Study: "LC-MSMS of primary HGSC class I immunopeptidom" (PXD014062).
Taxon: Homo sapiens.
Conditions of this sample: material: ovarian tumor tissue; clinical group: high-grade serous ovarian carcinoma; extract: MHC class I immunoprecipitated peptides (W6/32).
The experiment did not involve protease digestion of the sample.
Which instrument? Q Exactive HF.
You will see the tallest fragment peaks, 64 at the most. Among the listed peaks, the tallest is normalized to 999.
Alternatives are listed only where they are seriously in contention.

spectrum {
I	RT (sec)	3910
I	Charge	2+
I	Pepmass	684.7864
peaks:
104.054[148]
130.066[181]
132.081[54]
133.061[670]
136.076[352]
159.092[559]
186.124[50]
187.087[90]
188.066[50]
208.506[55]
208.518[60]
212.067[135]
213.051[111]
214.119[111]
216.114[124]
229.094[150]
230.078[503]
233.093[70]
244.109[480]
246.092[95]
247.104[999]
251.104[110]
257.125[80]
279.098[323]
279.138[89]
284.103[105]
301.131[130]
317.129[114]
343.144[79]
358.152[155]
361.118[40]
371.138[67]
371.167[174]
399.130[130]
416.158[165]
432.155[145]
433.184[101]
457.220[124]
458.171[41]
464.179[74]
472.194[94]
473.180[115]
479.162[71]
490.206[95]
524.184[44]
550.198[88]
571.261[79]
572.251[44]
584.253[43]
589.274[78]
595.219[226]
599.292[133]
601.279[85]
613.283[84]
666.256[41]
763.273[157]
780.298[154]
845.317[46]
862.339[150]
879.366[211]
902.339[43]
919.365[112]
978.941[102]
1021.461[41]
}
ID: YDMNAANVGWNN
ID confidence: 99%
Modified residues: none; Mass error: +1.3 ppm; Matched intensity: 77%; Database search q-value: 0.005; Species: Homo sapiens
Marked peaks: [(247.104, "y2"), (133.061, "y1"), (159.092, "immonium W"), (230.078, "y2-NH3"), (244.109, "int(GW)"), (136.076, "immonium Y"), (279.098, "b2"), (595.219, "b5"), (879.366, "b8"), (371.167, "int(NAAN)"), (416.158, "y3-NH3"), (763.273, "b7-NH3"), (358.152, "int(GWN)"), (780.298, "b7"), (862.339, "b8-NH3"), (229.094, "y2-H2O"), (104.054, "immonium M"), (432.155, "int(DMNA)"), (301.131, "int(WN)"), (216.114, "int(GW-CO)"), (457.220, "int(NVGW)"), (473.180, "y4-NH3"), (317.129, "int(MNA)"), (919.365, "b9-NH3"), (214.119, "int(NV)"), (251.104, "a2"), (433.184, "y3"), (246.092, "int(MN)"), (490.206, "y4"), (472.194, "y4-H2O"), (257.125, "int(NAA)"), (589.274, "y5"), (186.124, "int(NV-CO)"), (572.251, "y5-NH3"), (524.184, "b4"), (666.256, "b6"), (361.118, "int(DMN)")]